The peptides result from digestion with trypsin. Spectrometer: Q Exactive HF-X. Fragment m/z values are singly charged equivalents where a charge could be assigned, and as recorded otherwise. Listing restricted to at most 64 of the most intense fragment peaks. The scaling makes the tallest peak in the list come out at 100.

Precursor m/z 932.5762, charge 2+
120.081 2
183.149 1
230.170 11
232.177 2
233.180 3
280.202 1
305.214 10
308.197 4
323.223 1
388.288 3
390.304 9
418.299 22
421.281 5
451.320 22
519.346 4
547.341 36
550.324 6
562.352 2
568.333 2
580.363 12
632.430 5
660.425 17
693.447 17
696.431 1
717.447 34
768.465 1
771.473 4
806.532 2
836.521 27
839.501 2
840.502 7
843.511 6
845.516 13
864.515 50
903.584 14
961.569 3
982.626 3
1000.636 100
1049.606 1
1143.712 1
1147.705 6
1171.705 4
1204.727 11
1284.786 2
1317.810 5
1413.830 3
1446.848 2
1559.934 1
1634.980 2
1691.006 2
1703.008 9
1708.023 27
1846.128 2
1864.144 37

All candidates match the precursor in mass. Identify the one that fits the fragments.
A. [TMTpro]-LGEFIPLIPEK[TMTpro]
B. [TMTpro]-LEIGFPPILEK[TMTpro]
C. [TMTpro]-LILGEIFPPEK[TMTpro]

Chosen: B ([TMTpro]-LEIGFPPILEK[TMTpro]). Matching the b and y ions to the spectrum gives 10 for A, 19 for B and 6 for C.

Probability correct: 0.99
Assigned peaks:
m/z 451.320: y1+
m/z 580.363: y2+
m/z 693.447: y3+
m/z 806.532: y4+
m/z 903.584: y5+
m/z 1000.636: y6+
m/z 1147.705: y7+
m/z 1204.727: y8+
m/z 1317.810: y9+
m/z 1446.848: y10+
m/z 418.299: b1+
m/z 547.341: b2+
m/z 660.425: b3+
m/z 717.447: b4+
m/z 864.515: b5+
m/z 961.569: b6+
m/z 1171.705: b8+
m/z 1284.786: b9+
m/z 1413.830: b10+
m/z 562.352: y2-H2O+
m/z 982.626: y6-H2O+
m/z 390.304: a1+
m/z 519.346: a2+
m/z 632.430: a3+
m/z 836.521: a5+
m/z 1143.712: a8+
m/z 1864.144: parent+
m/z 308.197: internal-PPI
m/z 421.281: internal-PPIL
m/z 550.324: internal-PPILE
m/z 120.081: immonium F
m/z 305.214: intact tag